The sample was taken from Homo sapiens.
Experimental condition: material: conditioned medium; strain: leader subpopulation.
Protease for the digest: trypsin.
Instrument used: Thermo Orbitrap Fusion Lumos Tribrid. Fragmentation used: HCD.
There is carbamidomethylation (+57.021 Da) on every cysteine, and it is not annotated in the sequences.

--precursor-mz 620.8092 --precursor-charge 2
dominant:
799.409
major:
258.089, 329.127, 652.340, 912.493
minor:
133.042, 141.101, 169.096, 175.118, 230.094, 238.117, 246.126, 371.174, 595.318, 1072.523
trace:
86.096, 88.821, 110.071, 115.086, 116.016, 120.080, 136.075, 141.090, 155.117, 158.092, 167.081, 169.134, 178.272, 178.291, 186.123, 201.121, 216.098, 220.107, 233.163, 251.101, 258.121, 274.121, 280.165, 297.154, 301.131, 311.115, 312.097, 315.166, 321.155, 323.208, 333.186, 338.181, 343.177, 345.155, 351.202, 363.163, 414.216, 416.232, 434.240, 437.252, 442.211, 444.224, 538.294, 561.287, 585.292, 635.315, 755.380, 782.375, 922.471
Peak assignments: 86.096 [imm. L/I], 120.080 [imm. F], 133.042 [imm. C(cam)], 136.075 [imm. Y], 141.101 [a2], 158.092 [y1-NH3], 169.096 [b2], 175.118 [y1], 201.121 [int TV], 216.098 [int GGT], 230.094 [int PC-CO], 246.126 [int CI-CO], 258.089 [int PC], 274.121 [int CI], 301.131 [a3], 311.115 [b3-H2O], 315.166 [int GGTV], 321.155 [y2-NH3], 329.127 [b3], 338.181 [y2], 363.163 [int FGGT], 371.174 [int PCI], 414.216 [a4], 437.252 [y3], 442.211 [b4], 538.294 [y4], 585.292 [y10^2], 595.318 [y5], 635.315 [y6-NH3], 652.340 [y6], 782.375 [y7-NH3], 799.409 [y7], 912.493 [y8], 1072.523 [y9]
Top candidate: APCIFGGTVYR (prob. 0.99)
Modified residues: only the fixed ones; Calculated monoisotopic mass: 1239.6070 Da; Error: -2.6 ppm; Share of listed intensity explained: 85%; Bond coverage: 10 of 10; Protein: CCN family member 2 (CCN2, P29279); Location: 101-111; Protein's organism: Homo sapiens; Termini: one end was not made by the enzyme; Residues the ladder does not order: none